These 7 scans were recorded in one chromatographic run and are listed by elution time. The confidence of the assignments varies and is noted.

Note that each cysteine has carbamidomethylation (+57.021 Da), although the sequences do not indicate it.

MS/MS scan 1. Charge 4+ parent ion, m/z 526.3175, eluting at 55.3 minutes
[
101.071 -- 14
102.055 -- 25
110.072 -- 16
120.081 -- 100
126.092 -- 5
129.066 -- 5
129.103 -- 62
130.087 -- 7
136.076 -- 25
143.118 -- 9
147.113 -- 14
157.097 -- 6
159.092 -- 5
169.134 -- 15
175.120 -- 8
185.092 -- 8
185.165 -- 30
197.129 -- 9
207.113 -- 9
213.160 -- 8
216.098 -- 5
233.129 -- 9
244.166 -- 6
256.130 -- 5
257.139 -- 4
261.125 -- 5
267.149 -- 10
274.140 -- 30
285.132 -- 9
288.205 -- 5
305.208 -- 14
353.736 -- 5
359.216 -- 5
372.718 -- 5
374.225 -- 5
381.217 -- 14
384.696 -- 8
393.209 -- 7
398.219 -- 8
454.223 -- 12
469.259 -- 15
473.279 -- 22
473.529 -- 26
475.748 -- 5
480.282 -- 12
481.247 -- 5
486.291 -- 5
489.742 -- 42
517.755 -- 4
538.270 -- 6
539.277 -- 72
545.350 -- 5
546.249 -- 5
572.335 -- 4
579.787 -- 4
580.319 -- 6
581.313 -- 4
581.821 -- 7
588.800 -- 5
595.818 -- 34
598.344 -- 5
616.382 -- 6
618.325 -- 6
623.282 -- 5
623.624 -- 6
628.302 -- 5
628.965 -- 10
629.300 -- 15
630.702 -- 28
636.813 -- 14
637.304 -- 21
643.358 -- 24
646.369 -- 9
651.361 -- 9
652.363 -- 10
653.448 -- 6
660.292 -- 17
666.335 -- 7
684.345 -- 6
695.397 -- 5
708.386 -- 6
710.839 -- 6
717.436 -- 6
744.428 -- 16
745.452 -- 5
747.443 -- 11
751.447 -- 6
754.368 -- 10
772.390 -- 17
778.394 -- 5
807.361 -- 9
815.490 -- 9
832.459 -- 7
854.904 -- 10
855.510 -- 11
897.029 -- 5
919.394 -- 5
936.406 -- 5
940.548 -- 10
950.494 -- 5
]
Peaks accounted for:
- 101.071: imm. Q
- 129.103: y_1-H2O
- 130.087: y_1-NH3
- 136.076: imm. Y
- 147.113: y_1
- 185.165: a_2
- 213.160: b_2
- 244.166: y_4^2
- 374.225: y_6^2
- 473.279: b_4
- 630.702: y_16^3
- 747.443: y_6
- 751.447: y_13^2
- 815.490: y_14^2
- 897.029: y_15^2
Top candidate: LVPYKIVNKDGKPYIQVK
Estimated probability: 0.90
Runners-up: nothing close
Modifications: none

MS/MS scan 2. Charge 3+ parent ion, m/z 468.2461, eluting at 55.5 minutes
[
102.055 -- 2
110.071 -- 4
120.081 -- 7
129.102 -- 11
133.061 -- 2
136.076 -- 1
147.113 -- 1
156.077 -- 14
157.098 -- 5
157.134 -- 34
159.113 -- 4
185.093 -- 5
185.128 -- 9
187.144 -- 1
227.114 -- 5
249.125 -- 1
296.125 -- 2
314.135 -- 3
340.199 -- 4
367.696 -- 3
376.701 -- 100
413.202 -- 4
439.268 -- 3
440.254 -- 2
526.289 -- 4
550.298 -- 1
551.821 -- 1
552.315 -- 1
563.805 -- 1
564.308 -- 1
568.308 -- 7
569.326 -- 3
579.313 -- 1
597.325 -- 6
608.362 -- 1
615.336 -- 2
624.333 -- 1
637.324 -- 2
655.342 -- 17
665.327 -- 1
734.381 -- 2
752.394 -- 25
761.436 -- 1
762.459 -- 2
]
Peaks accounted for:
- 102.055: imm. E
- 120.081: imm. F
- 136.076: imm. Y
- 249.125: a_2
- 563.805: y_9^2
- 564.308: y_9^2 13C
Top candidate: FETLFKNQYGR
Estimated probability: 0.60
Runners-up: PIEGVTALVDM[Oxidation]NK (0.05); anything else (0.35)

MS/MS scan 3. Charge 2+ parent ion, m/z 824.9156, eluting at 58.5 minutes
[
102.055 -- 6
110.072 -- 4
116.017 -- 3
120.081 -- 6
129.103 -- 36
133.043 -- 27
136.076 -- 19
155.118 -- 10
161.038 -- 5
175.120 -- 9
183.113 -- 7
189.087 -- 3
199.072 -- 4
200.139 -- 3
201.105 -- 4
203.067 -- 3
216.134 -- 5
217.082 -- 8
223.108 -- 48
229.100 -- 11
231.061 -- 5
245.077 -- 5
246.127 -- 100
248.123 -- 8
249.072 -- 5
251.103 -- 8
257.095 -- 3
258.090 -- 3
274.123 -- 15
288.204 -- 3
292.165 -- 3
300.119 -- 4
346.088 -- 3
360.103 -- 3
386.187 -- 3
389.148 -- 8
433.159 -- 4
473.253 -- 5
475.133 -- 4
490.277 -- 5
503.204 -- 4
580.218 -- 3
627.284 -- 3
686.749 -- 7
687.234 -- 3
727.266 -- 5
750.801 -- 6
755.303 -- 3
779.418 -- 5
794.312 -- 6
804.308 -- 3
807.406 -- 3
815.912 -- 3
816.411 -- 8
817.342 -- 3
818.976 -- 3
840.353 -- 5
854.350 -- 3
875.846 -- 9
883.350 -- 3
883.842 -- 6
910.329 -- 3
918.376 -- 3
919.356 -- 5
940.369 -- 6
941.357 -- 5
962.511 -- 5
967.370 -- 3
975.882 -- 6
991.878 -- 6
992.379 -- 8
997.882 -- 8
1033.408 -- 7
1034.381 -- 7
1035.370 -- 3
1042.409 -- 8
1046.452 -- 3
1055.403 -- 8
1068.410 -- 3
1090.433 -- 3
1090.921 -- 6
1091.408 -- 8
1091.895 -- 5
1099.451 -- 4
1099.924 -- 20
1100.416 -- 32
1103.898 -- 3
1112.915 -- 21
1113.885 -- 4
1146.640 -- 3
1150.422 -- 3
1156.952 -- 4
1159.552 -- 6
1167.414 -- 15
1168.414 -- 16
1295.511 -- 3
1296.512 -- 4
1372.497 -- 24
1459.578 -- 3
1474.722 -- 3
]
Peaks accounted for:
- 120.081: imm. F
- 133.043: imm. C(cam)
- 175.120: y_1
- 473.253: y_4-NH3
- 490.277: y_4
- 503.204: b_4
- 815.912: parent-H2O^2
- 816.411: parent-NH3^2
- 962.511: y_9
- 1046.452: b_10
- 1146.640: y_11
- 1159.552: b_11
- 1474.722: b_14
Top candidate: ACRDAISANSIPAFR
Estimated probability: 0.90
Runners-up: nothing close
Modifications: only the fixed ones
Likely interfering peptide: CLDTTDFCYKPCKSSDEDDD/3 at m/z 824.32, with y_2 249.072, b_2 274.123, b_3 389.148, y_8 910.329, y_10 1167.414, y_11 1295.511

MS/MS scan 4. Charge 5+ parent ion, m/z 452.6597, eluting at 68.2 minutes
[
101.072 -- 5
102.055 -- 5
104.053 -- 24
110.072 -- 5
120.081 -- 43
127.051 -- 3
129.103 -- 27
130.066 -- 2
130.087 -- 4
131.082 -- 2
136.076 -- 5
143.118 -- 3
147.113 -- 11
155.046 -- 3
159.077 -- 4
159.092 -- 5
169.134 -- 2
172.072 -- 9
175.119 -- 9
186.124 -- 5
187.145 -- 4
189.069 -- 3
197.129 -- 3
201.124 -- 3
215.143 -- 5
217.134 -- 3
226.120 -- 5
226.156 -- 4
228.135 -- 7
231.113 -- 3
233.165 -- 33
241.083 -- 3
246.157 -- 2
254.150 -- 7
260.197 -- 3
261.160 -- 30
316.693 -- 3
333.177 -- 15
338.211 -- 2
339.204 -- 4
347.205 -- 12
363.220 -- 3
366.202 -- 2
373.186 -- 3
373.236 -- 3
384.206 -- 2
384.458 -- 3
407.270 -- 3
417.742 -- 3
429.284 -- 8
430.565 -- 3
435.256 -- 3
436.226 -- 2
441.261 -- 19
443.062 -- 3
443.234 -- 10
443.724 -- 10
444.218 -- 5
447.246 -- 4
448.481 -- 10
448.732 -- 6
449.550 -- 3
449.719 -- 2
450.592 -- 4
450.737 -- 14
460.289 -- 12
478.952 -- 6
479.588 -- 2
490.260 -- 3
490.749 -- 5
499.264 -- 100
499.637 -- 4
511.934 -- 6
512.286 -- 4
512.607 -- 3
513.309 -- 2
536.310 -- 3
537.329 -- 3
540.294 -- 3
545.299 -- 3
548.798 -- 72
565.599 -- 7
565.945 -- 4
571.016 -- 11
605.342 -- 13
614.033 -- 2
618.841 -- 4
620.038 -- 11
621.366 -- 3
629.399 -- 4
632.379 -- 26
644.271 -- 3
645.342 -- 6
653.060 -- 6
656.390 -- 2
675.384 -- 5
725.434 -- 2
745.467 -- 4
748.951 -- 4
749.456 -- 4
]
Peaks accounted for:
- 104.053: imm. M
- 120.081: imm. F
- 129.103: y_1-H2O
- 130.087: y_1-NH3
- 147.113: y_1
- 159.092: imm. W
- 186.124: y_2-H2O
- 189.069: b_2
- 215.143: y_4^2
- 429.284: y_4
- 499.637: y_14^3
- 513.309: y_9^2
- 537.329: y_15^3
- 571.016: y_16^3
- 620.038: y_17^3
- 629.399: y_6
- 653.060: y_18^3
- 656.390: y_12^2
- 748.951: y_14^2
- 749.456: y_14^2 13C
Top candidate: MGNVFTIGKGTKPWISLPKGK
Estimated probability: 0.99
Runners-up: nothing close
Modifications: none

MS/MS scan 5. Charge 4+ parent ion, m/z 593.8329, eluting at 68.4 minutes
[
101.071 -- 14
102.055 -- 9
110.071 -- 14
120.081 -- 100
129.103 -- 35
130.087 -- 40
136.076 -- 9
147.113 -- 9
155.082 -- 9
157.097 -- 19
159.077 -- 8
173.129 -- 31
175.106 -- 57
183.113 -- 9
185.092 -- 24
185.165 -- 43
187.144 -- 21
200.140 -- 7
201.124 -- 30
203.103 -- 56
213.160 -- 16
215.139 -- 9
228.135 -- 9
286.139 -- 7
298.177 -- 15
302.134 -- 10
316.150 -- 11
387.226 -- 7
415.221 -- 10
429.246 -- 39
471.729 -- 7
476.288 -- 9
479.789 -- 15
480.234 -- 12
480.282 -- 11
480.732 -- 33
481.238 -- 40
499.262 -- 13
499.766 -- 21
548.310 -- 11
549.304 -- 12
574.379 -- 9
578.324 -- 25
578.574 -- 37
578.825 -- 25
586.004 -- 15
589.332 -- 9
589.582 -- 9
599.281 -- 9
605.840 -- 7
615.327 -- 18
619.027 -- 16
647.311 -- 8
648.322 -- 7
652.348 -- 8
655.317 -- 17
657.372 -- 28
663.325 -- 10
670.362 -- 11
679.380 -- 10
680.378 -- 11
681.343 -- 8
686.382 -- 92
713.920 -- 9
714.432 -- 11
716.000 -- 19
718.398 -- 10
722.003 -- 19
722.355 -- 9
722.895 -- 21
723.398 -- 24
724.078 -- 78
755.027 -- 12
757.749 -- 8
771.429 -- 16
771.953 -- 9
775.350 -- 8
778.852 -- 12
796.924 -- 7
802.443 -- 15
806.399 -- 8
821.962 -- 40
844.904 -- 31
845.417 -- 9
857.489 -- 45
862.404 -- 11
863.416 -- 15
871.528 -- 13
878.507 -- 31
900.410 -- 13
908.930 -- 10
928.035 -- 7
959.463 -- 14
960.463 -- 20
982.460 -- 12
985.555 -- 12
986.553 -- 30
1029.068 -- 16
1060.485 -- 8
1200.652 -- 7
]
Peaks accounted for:
- 102.055: imm. E
- 175.106: a_2
- 185.092: b_2-H2O
- 203.103: b_2
- 298.177: b_3-H2O
- 302.134: int SDV
- 316.150: int LSD
- 415.221: int LSDV
- 429.246: y_8^2
- 476.288: y_13^3
- 548.310: y_15^3
- 586.004: y_16^3
- 589.332: parent-H2O^4
- 589.582: parent-NH3^4
- 605.840: y_11-NH3^2
- 619.027: y_17^3
- 657.372: y_18^3
- 686.382: y_19^3
- 713.920: y_13^2
- 724.078: y_20^3
- 757.749: y_21^3
- 771.429: y_14^2
- 821.962: y_15^2
- 857.489: y_8
- 878.507: y_16^2
- 928.035: y_17^2
- 985.555: y_18^2
- 1029.068: y_19^2
Top candidate: TTLSDVLTDAKEKLPADKAVTR
Estimated probability: 0.90
Runners-up: nothing close
Modifications: none

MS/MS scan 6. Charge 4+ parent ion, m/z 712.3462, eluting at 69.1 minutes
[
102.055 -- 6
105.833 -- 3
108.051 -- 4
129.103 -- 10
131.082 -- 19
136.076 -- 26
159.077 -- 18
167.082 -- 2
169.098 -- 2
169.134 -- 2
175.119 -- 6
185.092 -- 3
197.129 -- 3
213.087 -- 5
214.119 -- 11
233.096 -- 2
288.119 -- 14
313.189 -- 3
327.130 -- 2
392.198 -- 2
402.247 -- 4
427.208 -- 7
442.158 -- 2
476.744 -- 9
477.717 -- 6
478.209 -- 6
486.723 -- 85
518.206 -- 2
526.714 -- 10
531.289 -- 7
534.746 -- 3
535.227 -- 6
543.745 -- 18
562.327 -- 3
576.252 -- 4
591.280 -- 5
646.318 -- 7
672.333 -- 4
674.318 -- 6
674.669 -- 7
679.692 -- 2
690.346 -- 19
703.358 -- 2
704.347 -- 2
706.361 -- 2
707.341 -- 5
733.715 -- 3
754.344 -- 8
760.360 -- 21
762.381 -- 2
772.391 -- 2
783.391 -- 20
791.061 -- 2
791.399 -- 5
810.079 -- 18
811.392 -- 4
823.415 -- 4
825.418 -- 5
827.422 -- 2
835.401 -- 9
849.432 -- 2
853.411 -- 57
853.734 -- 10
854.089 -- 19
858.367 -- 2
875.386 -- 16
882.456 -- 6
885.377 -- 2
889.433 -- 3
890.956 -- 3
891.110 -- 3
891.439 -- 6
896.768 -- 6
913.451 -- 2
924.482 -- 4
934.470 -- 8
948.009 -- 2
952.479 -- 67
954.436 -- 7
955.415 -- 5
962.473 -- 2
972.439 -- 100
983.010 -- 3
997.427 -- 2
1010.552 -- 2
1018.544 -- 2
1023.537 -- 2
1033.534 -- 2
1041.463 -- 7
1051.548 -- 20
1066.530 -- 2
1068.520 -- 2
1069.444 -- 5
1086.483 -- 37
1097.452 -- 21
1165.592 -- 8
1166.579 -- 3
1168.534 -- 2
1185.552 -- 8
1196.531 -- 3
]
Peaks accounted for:
- 102.055: imm. E
- 131.082: a_2
- 136.076: imm. Y
- 159.077: b_2
- 175.119: y_1
- 288.119: b_3
- 392.198: y_7^2
- 562.327: y_10^2
- 733.715: y_20^3
- 762.381: y_14^2
- 783.391: y_7
- 791.061: y_22^3
- 810.079: y_23^3
- 882.456: y_8
- 890.956: y_16^2
- 896.768: y_25^3
- 983.010: y_18^2
- 1010.552: y_9
- 1018.544: y_19^2
Top candidate: SAEMGGDYAAIKEGNNDLKVPGWNGPR
Estimated probability: 0.99
Runners-up: nothing close
Modifications: none
Likely interfering peptide: VPAGTTYYVVNPDNDENLR/3 at m/z 713.01, with b_2 197.129, y_3 402.247, y_4 531.289, y_5 646.318, b_7 690.346, y_6 760.360, b_8 853.411, y_7 875.386, b_9 952.479, y_8 972.439, b_10 1051.548, y_9 1086.483, b_11 1165.592, y_10 1185.552

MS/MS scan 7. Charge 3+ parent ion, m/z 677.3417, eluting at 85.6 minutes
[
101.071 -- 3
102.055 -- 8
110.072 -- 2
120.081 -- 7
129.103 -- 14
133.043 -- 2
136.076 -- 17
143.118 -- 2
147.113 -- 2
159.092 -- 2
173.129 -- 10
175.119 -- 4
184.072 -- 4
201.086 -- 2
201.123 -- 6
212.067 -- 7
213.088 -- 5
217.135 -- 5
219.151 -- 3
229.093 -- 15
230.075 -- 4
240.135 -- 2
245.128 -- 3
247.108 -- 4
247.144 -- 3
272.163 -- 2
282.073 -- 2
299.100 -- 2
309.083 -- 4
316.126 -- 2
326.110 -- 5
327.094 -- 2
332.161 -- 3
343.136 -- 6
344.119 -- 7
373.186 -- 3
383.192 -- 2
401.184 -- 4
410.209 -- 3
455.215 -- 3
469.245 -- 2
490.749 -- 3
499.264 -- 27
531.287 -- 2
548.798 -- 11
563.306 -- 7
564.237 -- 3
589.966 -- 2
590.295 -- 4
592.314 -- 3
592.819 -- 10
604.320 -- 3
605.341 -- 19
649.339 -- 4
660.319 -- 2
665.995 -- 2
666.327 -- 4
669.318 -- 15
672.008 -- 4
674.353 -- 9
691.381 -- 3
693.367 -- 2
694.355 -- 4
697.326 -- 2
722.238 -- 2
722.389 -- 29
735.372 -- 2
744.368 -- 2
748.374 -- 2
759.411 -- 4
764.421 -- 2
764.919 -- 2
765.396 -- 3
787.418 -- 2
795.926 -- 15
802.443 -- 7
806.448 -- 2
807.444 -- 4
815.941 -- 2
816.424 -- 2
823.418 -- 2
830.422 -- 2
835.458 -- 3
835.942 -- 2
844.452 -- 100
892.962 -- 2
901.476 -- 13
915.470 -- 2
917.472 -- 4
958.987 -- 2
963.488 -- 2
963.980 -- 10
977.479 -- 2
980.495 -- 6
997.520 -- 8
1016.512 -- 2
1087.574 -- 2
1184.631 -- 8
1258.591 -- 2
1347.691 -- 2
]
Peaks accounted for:
- 101.071: imm. Q
- 102.055: imm. E
- 120.081: imm. F
- 175.119: y_1
- 212.067: b_2-NH3
- 217.135: int PF-CO
- 229.093: b_2
- 245.128: int PF
- 326.110: b_3-NH3
- 332.161: int PFS
- 343.136: b_3
- 490.749: y_8-NH3^2
- 499.264: y_8^2
- 548.798: y_9^2
- 563.306: y_14^3
- 592.314: int PFSFL
- 605.341: y_10^2
- 691.381: int PFSFLV
- 722.389: y_12^2
- 787.418: y_13-NH3^2
- 795.926: y_13^2
- 835.942: y_14-NH3^2
- 844.452: y_14^2
- 892.962: y_15-NH3^2
- 901.476: y_15^2
- 980.495: y_8-NH3
- 997.520: y_8
Top candidate: NNNPFSFLVPPQESQRR
Estimated probability: 0.99
Runners-up: nothing close
Modifications: none

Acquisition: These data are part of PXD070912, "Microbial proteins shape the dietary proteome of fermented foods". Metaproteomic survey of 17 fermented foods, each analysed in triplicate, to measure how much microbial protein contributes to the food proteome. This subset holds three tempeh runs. Recorded for this sample: material: tempeh; extract: SDS lysate, S-Trap tryptic peptides. Proteins were subjected to digestion with trypsin. Acquired on Orbitrap Exploris 480 with HCD.